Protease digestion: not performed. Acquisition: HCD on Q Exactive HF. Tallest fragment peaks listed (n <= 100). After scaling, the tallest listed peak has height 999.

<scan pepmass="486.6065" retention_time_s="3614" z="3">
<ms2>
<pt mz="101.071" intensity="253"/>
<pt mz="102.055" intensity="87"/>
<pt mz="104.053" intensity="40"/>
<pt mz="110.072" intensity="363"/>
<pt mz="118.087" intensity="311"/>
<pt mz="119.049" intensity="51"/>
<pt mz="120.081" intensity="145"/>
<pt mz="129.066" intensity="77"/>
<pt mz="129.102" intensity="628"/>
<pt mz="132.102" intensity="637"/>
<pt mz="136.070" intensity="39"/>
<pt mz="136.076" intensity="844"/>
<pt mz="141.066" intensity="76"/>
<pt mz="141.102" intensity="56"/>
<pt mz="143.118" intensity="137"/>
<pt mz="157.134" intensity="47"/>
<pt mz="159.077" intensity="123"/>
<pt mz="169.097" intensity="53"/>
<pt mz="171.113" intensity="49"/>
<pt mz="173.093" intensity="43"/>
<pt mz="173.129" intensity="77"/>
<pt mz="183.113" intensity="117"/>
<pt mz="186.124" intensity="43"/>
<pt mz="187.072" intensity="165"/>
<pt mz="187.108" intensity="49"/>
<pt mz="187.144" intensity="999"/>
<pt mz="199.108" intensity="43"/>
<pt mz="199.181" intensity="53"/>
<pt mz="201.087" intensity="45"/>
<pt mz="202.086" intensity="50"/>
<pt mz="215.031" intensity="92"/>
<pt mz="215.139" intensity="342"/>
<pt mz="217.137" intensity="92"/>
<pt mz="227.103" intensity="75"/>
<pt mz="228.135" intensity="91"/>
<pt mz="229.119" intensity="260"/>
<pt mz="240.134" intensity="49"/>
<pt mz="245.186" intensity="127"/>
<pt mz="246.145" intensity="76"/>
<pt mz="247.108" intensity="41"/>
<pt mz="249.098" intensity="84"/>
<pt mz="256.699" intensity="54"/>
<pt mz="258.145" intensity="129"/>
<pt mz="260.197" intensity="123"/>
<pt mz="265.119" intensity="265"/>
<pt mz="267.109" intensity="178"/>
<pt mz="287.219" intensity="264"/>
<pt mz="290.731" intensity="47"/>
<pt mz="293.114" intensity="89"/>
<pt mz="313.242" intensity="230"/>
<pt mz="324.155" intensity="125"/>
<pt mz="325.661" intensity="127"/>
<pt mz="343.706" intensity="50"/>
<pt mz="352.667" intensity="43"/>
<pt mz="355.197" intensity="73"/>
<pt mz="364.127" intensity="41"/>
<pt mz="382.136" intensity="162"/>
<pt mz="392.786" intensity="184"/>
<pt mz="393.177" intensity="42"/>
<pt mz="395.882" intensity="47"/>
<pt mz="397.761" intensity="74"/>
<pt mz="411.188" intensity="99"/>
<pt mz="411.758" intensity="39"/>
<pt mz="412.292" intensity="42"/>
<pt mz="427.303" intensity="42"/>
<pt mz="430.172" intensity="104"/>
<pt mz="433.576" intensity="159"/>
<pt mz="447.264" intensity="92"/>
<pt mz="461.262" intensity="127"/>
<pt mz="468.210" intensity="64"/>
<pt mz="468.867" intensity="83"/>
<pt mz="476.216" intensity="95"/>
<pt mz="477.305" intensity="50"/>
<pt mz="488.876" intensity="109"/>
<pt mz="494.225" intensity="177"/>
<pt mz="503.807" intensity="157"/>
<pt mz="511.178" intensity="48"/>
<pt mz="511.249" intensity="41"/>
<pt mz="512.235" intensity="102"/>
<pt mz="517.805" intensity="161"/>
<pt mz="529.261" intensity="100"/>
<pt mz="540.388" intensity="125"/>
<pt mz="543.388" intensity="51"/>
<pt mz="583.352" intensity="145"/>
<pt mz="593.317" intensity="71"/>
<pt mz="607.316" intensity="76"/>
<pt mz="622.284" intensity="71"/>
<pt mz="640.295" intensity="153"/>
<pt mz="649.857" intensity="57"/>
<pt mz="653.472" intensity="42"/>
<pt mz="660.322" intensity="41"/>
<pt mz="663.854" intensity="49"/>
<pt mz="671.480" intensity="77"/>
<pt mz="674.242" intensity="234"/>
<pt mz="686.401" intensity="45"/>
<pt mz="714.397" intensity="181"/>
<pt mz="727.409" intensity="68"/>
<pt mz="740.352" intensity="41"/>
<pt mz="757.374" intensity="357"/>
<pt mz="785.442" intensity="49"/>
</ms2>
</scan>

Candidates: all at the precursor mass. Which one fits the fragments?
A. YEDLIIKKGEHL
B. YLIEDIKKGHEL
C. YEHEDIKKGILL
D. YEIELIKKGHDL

(C)

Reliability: 0.99
Annotation:
102.055	imm(E)
110.072	imm(H)
132.102	y1
136.076	imm(Y)
245.186	y2
265.119	a2
293.114	b2
364.127	int. HED-H2O
382.136	int. HED
392.786	y7²⁺
412.292	int. KGIL
427.303	int. IKKG
430.172	b3
511.178	int. EHED
543.388	y5
583.352	y10²⁺
607.316	b10²⁺
663.854	b11²⁺
671.480	y6
674.242	b5